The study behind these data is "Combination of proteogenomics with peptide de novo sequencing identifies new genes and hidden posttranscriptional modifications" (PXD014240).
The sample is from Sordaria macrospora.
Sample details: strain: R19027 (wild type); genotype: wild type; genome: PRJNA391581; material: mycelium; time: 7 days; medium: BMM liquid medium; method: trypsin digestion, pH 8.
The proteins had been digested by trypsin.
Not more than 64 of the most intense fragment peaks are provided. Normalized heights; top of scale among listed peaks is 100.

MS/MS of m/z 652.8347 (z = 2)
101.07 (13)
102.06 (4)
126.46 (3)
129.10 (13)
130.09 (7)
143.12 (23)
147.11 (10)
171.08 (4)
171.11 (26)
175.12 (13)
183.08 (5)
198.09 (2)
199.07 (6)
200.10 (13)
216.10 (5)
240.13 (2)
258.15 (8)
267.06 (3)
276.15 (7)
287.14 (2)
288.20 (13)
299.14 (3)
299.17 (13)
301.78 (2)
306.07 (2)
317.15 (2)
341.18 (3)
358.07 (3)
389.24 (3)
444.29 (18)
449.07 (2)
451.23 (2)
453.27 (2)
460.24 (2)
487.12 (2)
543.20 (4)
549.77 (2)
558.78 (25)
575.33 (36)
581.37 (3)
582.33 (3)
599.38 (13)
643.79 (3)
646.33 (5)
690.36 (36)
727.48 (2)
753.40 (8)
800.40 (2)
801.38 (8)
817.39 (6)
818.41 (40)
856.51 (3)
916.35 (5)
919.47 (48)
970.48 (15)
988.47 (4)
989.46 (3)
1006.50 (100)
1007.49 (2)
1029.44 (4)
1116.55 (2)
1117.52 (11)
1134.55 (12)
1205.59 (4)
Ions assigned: y1 +R 175.12 | y2 +L 288.20 | y4 +GV 444.29 | y5 +M 575.33 | y6 +D 690.36 | y7 +Q 818.41 | y8 +T 919.47 | y8 2+ 460.24 | y9 +S 1006.50 | y10 +Q 1134.55 | y11 +A 1205.59 | b2 +VA 171.11 | b3 +Q 299.17 | y7-H2O 800.40 | y7-NH3 801.38 | y8-H2O 2+ 451.23 | y9-NH3 989.46 | y10-H2O 1116.55 | y10-NH3 1117.52 | y10-H2O 2+ 558.78 | a2 143.12 | QS-H2O internal 198.09 | AQ internal 200.10 | QS internal 216.10 | AQS internal 287.14 | QST-H2O internal 299.14 | QST internal 317.15
Proposed sequence: VAQSTQDMGVLR
Estimated confidence: 99%
Other candidates: none found
Mods: none
Chemical formula: C53H93N17O19S
Precursor error: -0.5 ppm
Share of listed intensity explained: 71%
Cleavages seen: 10 of 11
Organism: Sordaria macrospora